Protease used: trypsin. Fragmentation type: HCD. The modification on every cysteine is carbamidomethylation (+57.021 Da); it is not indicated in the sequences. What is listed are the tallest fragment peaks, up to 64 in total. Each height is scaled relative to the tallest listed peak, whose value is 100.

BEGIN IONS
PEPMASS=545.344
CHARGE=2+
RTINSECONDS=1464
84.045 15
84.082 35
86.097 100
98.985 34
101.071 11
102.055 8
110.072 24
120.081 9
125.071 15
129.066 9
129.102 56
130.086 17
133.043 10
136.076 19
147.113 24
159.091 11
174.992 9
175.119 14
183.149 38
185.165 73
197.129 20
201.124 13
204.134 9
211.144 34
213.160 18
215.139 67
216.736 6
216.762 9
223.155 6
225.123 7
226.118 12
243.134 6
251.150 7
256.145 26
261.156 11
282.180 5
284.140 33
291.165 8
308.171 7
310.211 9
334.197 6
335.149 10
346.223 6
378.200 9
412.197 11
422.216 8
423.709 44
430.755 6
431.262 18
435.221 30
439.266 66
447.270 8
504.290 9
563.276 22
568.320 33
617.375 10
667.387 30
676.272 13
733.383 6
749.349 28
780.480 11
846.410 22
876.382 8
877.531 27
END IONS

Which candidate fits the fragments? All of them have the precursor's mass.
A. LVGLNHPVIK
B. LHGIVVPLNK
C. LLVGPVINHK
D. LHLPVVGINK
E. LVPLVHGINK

Result: E, LVPLVHGINK. How many b and y ions does each candidate match? 4 for A, 4 for B, 1 for C, 4 for D and 11 for E.

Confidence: firm, 99%
Assigned peaks:
imm(L/I)	86.10
a2	185.17
y8++	439.27
y1-H2O	129.10
imm(K-NH3)	84.08
y5	568.32
y6	667.39
y8	877.53
imm(H)	110.07
y1	147.11
y4	431.26
b2	213.16
y1-NH3	130.09
y7	780.48
y2	261.16
int PLVHGI	617.38
int PLVHG	504.29
b3	310.21
int HGIN	422.22
int PLVH	447.27
int HGI	308.17
y8-NH3++	430.76
y6++	334.20
Probable second peptide in the scan: ELPWQGSSGK, charge 2, m/z 544.77; its peaks: y2 204.13, b2 243.13, y3 291.17, y4 378.20, y5 435.22, y6 563.28, y8 846.41